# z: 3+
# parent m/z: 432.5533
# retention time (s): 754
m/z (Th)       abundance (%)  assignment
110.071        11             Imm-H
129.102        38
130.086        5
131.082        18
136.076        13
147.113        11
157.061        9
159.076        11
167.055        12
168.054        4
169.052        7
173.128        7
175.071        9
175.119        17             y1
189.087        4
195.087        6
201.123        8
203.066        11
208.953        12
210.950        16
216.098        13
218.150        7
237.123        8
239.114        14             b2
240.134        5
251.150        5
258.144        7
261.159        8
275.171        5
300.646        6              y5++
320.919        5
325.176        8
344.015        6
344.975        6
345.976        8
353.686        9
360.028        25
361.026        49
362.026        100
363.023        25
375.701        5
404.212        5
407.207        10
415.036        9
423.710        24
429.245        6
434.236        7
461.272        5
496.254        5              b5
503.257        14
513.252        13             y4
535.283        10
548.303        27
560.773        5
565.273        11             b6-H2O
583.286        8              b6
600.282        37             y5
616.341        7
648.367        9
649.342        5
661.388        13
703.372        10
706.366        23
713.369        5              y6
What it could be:
  THSGLSISSNHR (0.99)
Mods: none
Molecular formula: C52H86N20O19
Theoretical neutral mass: 1294.6378 Da
Precursor error: +0.2 ppm
Matched intensity: 16%
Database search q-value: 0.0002
Protein: non-specific serine/threonine protein kinase (A0A0F7ST32)
Location: 672-683
Organism: Phaffia rhodozyma
Observed mass: 1294.638 Da
Order not shown by the fragments: T1-H2, S3-L5, S9-H11

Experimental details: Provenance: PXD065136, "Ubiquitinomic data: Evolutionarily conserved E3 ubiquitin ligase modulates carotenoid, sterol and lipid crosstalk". The sample was taken from Phaffia rhodozyma. Cleavage enzyme: trypsin. Mass spectrometer Q Exactive HF-X, fragmentation HCD.